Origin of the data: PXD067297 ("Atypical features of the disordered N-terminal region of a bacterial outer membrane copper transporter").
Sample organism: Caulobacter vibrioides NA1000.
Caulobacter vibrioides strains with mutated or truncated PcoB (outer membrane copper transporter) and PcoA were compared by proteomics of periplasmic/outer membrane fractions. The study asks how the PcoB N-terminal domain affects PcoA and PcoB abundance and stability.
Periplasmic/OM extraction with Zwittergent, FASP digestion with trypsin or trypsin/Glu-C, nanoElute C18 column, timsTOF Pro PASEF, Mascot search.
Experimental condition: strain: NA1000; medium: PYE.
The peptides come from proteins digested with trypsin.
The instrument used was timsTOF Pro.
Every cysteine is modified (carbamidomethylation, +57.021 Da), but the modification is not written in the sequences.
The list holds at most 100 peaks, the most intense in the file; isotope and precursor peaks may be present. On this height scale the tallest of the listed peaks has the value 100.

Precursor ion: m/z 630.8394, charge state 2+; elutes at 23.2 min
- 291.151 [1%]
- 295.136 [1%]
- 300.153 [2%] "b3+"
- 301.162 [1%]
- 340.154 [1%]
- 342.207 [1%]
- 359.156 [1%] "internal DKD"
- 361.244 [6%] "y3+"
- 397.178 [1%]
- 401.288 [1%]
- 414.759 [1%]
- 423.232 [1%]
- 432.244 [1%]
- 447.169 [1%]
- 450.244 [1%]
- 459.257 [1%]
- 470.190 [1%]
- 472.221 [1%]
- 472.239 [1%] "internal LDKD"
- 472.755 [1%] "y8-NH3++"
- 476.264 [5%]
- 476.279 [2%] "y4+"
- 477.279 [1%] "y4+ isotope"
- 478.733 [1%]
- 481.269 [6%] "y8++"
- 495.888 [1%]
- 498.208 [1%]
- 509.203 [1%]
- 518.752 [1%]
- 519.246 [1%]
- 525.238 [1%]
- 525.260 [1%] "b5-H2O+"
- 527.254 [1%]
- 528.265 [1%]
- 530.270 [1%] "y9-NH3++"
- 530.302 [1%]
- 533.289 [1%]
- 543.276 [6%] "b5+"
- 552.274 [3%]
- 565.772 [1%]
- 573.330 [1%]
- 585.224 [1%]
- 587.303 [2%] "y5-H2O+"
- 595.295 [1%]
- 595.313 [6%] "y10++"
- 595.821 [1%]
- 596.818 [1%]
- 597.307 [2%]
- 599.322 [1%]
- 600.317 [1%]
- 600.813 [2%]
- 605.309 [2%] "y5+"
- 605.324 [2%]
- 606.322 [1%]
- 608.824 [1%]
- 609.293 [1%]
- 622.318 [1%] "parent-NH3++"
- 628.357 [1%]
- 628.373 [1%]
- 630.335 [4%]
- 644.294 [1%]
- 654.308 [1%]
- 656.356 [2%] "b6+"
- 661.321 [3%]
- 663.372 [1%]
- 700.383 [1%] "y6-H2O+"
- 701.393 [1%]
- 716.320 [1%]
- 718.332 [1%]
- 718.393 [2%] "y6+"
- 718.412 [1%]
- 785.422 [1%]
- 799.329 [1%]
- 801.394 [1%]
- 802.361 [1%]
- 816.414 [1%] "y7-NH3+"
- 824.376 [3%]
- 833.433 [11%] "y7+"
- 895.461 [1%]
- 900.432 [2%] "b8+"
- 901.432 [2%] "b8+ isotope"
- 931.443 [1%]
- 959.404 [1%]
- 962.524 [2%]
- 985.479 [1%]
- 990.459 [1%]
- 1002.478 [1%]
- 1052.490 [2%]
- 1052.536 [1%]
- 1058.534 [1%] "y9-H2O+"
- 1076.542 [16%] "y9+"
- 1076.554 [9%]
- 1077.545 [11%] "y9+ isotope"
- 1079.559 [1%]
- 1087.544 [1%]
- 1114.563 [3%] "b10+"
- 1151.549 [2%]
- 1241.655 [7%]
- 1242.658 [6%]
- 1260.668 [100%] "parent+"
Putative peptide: ALDKDLEN(+0.98)TLK
Match probability: 99%
Chemical formula: C54H93N13O21
Monoisotopic mass: 1259.6609 Da
Mass error: +2.7 ppm
Matched intensity: 64%
Bond coverage: 9 of 10
Species: Caulobacter vibrioides